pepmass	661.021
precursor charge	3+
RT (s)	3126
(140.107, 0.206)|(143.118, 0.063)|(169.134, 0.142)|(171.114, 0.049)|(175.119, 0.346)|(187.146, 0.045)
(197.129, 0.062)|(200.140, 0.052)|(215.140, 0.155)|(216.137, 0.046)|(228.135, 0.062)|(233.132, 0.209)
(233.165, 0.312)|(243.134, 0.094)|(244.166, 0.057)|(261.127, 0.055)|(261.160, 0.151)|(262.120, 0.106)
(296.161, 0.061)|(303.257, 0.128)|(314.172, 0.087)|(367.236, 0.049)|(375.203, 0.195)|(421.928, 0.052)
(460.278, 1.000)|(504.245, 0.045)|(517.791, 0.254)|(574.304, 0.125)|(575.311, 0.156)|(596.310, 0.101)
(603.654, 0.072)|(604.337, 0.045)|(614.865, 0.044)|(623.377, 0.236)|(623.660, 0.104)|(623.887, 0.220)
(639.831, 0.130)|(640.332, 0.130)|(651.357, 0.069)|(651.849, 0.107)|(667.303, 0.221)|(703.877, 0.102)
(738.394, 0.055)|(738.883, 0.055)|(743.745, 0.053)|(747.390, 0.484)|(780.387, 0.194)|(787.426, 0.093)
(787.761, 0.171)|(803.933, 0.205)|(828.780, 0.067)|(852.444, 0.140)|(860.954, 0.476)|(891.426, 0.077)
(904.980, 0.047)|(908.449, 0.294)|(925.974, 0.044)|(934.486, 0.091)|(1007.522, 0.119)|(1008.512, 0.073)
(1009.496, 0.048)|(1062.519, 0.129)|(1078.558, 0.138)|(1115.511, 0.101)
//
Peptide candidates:
- LFNLSKEDDVRQYVVR, secure, 99%
Backbone bonds with an ion: 9 of 15; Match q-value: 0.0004; Protein match: Small ribosomal subunit protein eS6 (RPS6, P62753); Order not fixed by the main ion series: E7-D8, V10-V15
Marked peaks: {"y1": 175.119, "internal-NL-CO": 200.140, "internal-NL": 228.135, "a2": 233.165, "b2": 261.160, "internal-FN": 262.120, "b3": 375.203, "y7++": 460.278, "y8++": 517.791, "y14+++": 574.304, "y10++": 639.831, "y10++ iso1": 640.332, "y11++": 703.877, "y12-NH3++": 738.883, "y12++": 747.390, "y13++": 803.933, "y14-NH3++": 852.444, "y14++": 860.954, "y15-NH3++": 925.974, "y15++": 934.486, "b9": 1062.519}

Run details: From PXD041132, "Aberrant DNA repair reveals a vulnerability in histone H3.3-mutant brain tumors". Organism: Homo sapiens. Experimental condition: strain: U2OS; material: cells (histone gel bands from total extract). Protease used: trypsin. These are HCD spectra acquired on Q Exactive HF.